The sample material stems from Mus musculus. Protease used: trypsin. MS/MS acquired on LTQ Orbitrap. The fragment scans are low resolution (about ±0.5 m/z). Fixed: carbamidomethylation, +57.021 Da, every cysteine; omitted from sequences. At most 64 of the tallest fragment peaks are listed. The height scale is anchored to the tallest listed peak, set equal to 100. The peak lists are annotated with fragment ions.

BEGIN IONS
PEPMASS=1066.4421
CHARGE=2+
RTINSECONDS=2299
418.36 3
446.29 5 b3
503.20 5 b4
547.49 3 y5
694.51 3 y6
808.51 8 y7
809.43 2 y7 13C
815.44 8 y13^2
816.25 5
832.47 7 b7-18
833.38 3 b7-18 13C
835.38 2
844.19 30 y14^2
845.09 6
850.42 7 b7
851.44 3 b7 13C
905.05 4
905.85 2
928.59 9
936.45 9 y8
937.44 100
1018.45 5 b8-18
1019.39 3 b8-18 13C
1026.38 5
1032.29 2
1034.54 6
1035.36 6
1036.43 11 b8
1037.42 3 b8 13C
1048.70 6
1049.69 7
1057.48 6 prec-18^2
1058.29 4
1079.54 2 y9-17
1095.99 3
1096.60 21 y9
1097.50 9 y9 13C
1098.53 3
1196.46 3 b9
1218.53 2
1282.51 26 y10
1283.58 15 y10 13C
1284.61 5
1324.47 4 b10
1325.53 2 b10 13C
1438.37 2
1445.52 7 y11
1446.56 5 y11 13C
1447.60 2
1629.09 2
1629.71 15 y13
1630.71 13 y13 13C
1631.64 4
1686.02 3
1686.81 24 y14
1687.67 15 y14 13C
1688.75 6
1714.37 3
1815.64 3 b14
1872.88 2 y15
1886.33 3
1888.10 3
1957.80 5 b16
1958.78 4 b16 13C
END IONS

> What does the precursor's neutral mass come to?
The expression (m/z − 1.00728) × 2 evaluates to 2130.870 Da.

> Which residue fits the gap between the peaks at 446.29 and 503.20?
Gap 56.91: glycine (G), residue mass 57.02.

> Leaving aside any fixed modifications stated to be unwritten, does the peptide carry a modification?
Yes. To report: oxidation on M12.

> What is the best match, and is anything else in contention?
CVWGPSYWCQNM[+15.9949]ETAAR (very high, 99%)

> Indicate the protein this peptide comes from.
Prosaposin (Psap, Q61207), residues 528 to 544.

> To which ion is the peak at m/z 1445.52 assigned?
m/z 1445.52: y11, the last 11 residues (YWCQNMETAAR), charge 1+.

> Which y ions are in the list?
y5, y6, y7, y8, y9, y10, y11, y13, y14 and y15.

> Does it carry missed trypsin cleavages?
Zero missed sites.